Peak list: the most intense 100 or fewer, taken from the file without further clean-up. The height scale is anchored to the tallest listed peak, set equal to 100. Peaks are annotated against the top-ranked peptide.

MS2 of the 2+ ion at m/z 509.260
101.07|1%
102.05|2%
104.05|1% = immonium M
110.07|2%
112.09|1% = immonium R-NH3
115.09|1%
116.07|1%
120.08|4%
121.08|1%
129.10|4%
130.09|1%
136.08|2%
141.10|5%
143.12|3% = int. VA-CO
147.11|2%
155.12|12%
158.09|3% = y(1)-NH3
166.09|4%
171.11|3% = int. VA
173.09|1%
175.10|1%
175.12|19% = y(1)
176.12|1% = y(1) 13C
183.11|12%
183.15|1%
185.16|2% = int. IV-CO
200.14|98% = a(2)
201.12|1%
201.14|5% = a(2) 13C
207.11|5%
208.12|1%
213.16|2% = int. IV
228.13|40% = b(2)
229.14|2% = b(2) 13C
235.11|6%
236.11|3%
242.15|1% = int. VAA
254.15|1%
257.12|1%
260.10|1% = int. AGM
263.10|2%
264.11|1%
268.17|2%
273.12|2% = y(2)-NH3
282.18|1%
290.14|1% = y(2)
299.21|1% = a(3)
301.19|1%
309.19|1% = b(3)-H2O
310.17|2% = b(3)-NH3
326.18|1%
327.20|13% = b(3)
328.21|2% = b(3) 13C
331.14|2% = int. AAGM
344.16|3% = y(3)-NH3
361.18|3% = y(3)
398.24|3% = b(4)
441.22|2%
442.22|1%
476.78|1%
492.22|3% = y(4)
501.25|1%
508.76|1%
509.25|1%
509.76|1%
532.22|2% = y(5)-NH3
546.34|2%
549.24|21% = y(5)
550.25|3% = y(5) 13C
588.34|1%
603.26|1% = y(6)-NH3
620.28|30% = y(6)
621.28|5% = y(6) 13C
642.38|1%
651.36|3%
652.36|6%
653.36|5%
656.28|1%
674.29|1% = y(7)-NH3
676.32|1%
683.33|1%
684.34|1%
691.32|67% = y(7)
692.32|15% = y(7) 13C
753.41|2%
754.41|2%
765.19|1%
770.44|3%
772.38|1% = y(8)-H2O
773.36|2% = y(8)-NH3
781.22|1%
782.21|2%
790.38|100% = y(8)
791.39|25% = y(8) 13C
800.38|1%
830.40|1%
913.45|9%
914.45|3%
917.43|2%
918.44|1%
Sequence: NIVAAGMADR
Assignment confidence: 99%
Could also be: none
Monoisotopic mass: 1016.5073 Da; Intensity explained: 78%; Taxon: Vibrio cholerae; Measured neutral mass: 1016.505 Da; Stretches of unproven order: N1-I2

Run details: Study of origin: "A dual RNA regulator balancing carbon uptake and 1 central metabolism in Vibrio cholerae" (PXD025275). Sample species: Vibrio cholerae O1 biovar El Tor str. N16961. Co-immunoprecipitation proteomics to identify proteins binding the small protein VcdP in Vibrio cholerae. Wild-type cells carrying an empty vector control or a SPA-tagged VcdP over-expression plasmid were pulled down with anti-FLAG antibody, in three replicates each. Experimental condition: material: cell lysate immunoprecipitate; genotype: wild type with SPA-tagged vcdP over-expression plasmid; treatment: anti-FLAG pull-down; medium: LB; time: mid-log phase. The sample was digested using trypsin. The spectra come from Q Exactive Plus, and fragmentation was by HCD.